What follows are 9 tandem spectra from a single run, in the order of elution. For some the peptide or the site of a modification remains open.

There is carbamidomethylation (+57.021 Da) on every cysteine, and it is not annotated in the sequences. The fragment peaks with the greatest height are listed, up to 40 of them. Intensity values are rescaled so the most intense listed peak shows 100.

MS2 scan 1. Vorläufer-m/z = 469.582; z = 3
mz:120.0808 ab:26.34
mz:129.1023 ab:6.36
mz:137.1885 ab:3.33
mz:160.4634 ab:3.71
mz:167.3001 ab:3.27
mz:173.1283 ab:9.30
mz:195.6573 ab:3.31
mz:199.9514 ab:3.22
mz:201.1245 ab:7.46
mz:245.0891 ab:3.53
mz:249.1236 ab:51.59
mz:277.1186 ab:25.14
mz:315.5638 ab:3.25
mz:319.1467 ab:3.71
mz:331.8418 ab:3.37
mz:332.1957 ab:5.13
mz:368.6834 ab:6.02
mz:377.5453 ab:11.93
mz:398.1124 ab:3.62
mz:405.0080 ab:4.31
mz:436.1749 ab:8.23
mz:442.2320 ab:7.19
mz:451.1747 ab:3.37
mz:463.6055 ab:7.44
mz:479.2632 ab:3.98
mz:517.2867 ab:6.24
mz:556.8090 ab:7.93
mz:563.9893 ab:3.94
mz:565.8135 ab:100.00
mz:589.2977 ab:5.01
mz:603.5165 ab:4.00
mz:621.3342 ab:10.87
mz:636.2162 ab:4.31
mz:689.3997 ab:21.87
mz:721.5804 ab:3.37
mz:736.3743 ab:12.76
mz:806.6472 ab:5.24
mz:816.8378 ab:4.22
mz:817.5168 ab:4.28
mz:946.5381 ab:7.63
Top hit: FEPSEKPIFNAK - secure, 99%
Peaks accounted for:
* 565.8135 = y10++
* 249.1236 = a2
* 120.0808 = immonium F
* 277.1186 = b2
* 689.3997 = y6
* 377.5453 = y10+++
* 621.3342 = y11-H2O++
* 556.8090 = y10-H2O++
* 946.5381 = y8
* 201.1245 = y2-NH3
* 442.2320 = int PSEK
* 129.1023 = y1-H2O
* 517.2867 = y9++
* 332.1957 = y3
* 479.2632 = y4

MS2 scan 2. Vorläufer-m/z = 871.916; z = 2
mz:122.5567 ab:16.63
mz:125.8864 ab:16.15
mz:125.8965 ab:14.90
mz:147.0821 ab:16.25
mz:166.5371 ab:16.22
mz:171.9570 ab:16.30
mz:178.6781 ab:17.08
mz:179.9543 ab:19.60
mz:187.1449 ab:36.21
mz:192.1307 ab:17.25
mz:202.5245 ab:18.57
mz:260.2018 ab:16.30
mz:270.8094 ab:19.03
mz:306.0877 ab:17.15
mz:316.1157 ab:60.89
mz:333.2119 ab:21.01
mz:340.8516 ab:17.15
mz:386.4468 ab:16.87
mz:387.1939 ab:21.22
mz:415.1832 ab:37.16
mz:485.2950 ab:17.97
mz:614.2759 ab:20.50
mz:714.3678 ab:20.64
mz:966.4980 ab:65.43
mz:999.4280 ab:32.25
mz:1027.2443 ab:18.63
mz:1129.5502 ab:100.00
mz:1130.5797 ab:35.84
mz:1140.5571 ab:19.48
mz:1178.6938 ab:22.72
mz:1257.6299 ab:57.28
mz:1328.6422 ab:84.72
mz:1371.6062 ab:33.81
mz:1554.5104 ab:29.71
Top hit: GEEVAQYNGAYK[Succinyl]VSK - outside chance, 35%; or GEEVAQYNGAYKVSK[Succinyl] - outside chance, 5%
Too few site-determining ions to place the modification firmly.
Peaks accounted for (first sequence):
* 1129.5502 = y9
* 1328.6422 = y11
* 966.4980 = y8
* 316.1157 = b3
* 1257.6299 = y10
* 415.1832 = b4
* 333.2119 = y3
* 714.3678 = y12++
* 614.2759 = b6

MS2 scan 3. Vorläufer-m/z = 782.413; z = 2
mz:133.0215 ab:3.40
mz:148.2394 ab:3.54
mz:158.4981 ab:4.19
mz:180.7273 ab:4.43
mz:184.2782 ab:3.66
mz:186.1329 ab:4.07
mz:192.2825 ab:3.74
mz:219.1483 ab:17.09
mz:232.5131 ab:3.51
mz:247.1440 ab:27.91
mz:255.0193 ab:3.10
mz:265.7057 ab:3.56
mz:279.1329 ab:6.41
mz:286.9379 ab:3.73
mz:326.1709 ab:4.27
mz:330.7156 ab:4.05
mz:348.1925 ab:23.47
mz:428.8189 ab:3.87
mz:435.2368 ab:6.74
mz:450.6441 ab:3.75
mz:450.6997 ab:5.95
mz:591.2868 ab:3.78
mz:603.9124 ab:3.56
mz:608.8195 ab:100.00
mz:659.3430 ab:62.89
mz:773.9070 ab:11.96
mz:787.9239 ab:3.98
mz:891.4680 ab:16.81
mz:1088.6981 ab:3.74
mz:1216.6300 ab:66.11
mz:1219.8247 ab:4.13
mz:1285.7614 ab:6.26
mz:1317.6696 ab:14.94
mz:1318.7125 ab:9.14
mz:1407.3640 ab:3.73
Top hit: FVTPK[Succinyl]GSNVVRPY - uncertain, 40%
Peaks accounted for:
* 608.8195 = y10++
* 1216.6300 = y10
* 659.3430 = y11++
* 247.1440 = b2
* 348.1925 = b3
* 219.1483 = a2
* 891.4680 = y8
* 1317.6696 = y11
* 435.2368 = y3
* 279.1329 = y2
* 326.1709 = int PK[Succinyl]

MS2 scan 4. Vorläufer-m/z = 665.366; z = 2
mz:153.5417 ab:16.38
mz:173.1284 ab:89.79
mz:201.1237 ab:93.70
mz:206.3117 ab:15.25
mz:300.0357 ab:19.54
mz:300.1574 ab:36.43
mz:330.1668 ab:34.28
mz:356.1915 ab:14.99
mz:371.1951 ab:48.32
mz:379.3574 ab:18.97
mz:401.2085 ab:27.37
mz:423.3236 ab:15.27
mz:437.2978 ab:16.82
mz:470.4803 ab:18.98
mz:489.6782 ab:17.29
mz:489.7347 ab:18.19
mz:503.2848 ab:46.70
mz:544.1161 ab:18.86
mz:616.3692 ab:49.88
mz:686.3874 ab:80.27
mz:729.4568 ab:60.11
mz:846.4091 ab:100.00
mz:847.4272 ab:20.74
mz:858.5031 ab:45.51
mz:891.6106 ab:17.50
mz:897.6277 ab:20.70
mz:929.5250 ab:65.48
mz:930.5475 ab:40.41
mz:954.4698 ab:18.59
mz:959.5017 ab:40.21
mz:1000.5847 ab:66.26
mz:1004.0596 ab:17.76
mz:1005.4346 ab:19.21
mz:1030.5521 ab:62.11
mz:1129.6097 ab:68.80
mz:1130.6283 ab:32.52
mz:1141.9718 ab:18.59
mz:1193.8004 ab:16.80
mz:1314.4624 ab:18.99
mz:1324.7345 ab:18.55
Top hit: SLEAAEILQK[Succinyl]K - favoured, 75%; or SLEAAEILQKK[Succinyl] - outside chance, 15%
Too few site-determining ions to place the modification firmly.
Peaks accounted for (first sequence):
* 201.1237 = b2
* 173.1284 = a2
* 1129.6097 = y9
* 1000.5847 = y8
* 929.5250 = y7
* 729.4568 = y5
* 616.3692 = y4
* 503.2848 = y3
* 858.5031 = y6
* 330.1668 = b3
* 401.2085 = b4

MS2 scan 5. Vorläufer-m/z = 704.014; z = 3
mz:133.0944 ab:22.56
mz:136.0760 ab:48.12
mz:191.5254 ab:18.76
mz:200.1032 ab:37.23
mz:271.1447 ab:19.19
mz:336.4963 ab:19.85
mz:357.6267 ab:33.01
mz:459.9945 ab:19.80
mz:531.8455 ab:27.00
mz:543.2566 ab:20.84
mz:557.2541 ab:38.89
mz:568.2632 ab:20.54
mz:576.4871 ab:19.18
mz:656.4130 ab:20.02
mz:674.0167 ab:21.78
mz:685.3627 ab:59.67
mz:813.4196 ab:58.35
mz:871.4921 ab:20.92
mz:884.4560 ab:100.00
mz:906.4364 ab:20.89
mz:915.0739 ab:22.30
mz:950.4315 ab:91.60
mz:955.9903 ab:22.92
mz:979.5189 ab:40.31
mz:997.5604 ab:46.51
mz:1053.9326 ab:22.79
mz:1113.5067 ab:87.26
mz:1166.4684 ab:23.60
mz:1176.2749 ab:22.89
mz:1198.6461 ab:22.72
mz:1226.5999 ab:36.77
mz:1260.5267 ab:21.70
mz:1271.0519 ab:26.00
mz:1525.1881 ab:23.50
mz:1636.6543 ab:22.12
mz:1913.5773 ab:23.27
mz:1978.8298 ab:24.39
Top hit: AQVAHQEGEYLAQYFKK[Succinyl] - outside chance, 20%; or AQVAHQEGEYLAQYFK[Succinyl]K - outside chance, 20%
Too few site-determining ions to place the modification firmly.
Peaks accounted for (first sequence):
* 884.4560 = y6
* 950.4315 = b9
* 1113.5067 = b10
* 685.3627 = y4
* 813.4196 = y5
* 136.0760 = immonium Y
* 997.5604 = y7
* 557.2541 = b10++
* 200.1032 = b2
* 1226.5999 = b11
* 955.9903 = y15++
* 906.4364 = y14++

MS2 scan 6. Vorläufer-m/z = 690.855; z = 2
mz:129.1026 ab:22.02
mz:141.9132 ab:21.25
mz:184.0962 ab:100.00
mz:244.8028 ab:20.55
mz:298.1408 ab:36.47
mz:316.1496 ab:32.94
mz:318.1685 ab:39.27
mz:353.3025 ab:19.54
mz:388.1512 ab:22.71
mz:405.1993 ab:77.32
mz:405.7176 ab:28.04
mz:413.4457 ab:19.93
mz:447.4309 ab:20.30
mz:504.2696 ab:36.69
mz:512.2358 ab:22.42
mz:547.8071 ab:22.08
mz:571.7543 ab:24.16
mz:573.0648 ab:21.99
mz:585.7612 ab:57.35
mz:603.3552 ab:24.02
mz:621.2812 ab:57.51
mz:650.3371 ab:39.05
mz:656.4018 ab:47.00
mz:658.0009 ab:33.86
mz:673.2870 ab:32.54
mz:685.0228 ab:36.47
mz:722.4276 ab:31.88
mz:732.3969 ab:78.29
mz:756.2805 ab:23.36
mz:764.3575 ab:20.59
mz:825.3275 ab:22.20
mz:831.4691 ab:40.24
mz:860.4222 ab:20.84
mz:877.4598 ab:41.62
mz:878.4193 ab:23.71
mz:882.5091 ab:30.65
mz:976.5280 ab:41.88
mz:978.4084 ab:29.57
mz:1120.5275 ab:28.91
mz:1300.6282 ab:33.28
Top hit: IQNYTSGLVSK[Succinyl]A - uncertain, 40%
Peaks accounted for:
* 405.1993 = y3
* 976.5280 = b9
* 877.4598 = b8
* 318.1685 = y2
* 504.2696 = y4
* 860.4222 = b8-NH3
* 764.3575 = b7

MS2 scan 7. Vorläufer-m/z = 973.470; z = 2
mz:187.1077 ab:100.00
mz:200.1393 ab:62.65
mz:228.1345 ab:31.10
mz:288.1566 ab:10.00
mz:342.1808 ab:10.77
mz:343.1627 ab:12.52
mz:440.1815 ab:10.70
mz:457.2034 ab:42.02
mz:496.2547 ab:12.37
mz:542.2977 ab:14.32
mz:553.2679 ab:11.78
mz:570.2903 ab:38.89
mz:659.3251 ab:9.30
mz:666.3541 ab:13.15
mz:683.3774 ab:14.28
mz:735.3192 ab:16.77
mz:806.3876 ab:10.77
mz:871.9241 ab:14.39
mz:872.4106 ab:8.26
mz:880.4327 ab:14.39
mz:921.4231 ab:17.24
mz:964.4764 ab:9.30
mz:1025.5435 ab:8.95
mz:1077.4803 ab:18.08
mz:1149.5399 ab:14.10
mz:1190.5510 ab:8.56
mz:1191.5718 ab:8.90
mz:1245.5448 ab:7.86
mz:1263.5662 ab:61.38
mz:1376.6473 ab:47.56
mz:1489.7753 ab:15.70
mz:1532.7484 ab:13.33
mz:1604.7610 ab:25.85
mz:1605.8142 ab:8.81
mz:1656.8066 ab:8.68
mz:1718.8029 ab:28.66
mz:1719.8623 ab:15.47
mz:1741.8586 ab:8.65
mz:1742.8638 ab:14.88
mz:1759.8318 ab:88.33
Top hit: NINDLLNK[Succinyl]DFYHATPA - probable, 90%
Peaks accounted for:
* 187.1077 = y2
* 1759.8318 = b14
* 200.1393 = a2
* 1263.5662 = y10
* 1376.6473 = y11
* 457.2034 = b4
* 570.2903 = b5
* 228.1345 = b2
* 1718.8029 = y14
* 1604.7610 = y13
* 921.4231 = y8
* 880.4327 = b14++
* 542.2977 = a5
* 683.3774 = b6
* 1149.5399 = y9
* 666.3541 = b6-NH3
* 343.1627 = int NK[Succinyl]
* 496.2547 = y5
* 553.2679 = b5-NH3
* 342.1808 = b3
* 806.3876 = y7
* 440.1815 = b4-NH3
* 288.1566 = y3
* 659.3251 = y6
* 964.4764 = p-H2O++
* 1025.5435 = b8
* 1245.5448 = y10-H2O

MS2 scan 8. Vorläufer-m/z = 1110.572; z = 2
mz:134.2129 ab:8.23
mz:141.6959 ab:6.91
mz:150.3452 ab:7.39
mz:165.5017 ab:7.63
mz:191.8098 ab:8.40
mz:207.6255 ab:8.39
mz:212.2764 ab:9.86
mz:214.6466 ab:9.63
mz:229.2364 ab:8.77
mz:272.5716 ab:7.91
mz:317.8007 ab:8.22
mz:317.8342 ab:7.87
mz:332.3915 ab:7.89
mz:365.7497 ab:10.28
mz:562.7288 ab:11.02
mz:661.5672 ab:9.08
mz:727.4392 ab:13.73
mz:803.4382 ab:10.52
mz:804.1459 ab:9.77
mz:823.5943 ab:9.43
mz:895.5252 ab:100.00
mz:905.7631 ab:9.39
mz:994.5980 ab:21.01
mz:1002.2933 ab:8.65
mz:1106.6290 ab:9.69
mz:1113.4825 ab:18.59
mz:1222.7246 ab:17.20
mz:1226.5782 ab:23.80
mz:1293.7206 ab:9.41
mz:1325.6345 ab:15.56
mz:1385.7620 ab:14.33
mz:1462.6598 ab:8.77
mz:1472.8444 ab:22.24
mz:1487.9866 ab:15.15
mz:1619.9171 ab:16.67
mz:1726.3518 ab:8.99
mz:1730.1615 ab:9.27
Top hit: VLNNCFSYDLVPAPAVIEKA - probable, 90%
Peaks accounted for:
* 895.5252 = y9
* 1226.5782 = b10
* 994.5980 = y10
* 1113.4825 = b9
* 1222.7246 = y12
* 1325.6345 = b11
* 1385.7620 = y13
* 727.4392 = y7

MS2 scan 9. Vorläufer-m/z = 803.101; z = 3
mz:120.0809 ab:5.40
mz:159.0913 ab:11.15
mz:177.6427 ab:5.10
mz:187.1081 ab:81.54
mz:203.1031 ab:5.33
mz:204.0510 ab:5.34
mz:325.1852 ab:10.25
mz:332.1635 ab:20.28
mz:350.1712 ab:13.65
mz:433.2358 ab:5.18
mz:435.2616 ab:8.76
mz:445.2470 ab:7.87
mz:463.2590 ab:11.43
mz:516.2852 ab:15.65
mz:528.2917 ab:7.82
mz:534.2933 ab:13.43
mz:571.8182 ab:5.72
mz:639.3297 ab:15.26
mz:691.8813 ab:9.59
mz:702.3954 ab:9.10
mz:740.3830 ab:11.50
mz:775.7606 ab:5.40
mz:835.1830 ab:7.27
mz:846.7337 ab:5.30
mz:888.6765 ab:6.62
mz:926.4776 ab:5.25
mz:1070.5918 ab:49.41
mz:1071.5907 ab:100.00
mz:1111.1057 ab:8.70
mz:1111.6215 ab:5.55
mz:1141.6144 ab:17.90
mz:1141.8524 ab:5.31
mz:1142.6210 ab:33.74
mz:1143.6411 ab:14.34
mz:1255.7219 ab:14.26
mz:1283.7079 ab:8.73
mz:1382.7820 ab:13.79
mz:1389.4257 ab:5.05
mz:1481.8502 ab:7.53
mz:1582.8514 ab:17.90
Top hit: VIDALQLTDKEGVVTPINWQPA - uncertain, 60%
Peaks accounted for:
* 187.1081 = y2
* 1582.8514 = b15
* 639.3297 = int PINWQ
* 159.0913 = immonium W
* 691.8813 = b13++
* 1283.7079 = b12
* 1111.1057 = b20++
* 1481.8502 = b14
* 926.4776 = y8

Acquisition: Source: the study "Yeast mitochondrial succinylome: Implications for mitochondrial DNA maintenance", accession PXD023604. Taxonomy: Saccharomyces cerevisiae. Recorded for this sample: material: mitochondria (mitoplasts); genotype: wild type; extract: anti-succinyllysine enrichment. The digesting enzyme was trypsin. Fragmentation by HCD; spectra measured on LTQ Orbitrap Elite.